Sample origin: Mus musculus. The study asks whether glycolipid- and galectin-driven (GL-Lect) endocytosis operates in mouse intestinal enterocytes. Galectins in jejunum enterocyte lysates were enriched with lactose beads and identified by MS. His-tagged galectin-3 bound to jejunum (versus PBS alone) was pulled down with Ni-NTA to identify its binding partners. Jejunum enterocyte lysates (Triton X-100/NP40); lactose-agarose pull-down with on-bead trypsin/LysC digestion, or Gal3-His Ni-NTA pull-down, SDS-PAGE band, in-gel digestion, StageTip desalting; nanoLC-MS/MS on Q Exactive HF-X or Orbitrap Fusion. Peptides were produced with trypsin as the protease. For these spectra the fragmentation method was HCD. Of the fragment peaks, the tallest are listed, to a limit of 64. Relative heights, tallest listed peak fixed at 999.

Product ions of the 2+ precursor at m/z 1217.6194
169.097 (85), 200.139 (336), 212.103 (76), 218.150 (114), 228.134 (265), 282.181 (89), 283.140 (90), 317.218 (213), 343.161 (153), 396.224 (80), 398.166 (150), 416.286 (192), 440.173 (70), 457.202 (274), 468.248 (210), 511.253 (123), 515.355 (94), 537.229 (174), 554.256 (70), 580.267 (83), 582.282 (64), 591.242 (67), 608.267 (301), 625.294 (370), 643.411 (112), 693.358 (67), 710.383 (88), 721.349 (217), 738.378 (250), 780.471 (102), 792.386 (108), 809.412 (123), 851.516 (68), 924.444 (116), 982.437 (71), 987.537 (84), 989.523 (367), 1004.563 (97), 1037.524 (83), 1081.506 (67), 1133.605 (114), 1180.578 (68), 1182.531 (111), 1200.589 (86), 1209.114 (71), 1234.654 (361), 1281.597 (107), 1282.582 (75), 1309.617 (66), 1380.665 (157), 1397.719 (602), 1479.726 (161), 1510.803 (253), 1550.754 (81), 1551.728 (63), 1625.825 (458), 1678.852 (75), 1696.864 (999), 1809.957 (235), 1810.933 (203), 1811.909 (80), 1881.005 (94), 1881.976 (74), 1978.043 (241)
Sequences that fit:
1. NIDNPAIADIYTEH[Oxidation]AHQVVVAK | 90%
Modifications: oxidation on H14; Monoisotopic mass: 2433.2288 Da; Bonds covered: 19 of 21; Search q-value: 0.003; Precursor neutral mass: 2433.224 Da; Order taken from the database: N1-I2, A21-K22
Peak assignments: y2 = 218.150, y3 = 317.218, y4 = 416.286, y5 = 515.355, y6 = 643.411, y7 = 780.471, y8 = 851.516, y9 = 1004.563, y10 = 1133.605, y11 = 1234.654, y12 = 1397.719, y13 = 1510.803, y14 = 1625.825, y15 = 1696.864, y16 = 1809.957, y18 = 1978.043, y18²⁺ = 989.523, b2 = 228.134, b3 = 343.161, b4 = 457.202, b5 = 554.256, b6 = 625.294, b7 = 738.378, b8 = 809.412, b9 = 924.444, b10 = 1037.524, b11 = 1200.589, y9-NH3 = 987.537, y15-H2O = 1678.852, b4-NH3 = 440.173, b5-NH3 = 537.229, b6-NH3 = 608.267, b7-NH3 = 721.349, a2 = 200.139, a7 = 710.383, p-NH3²⁺ = 1209.114, int PA = 169.097, int NP = 212.103, int PAI = 282.181, int NPA = 283.140, int NPAI = 396.224, int DNPA = 398.166, int PAIAD = 468.248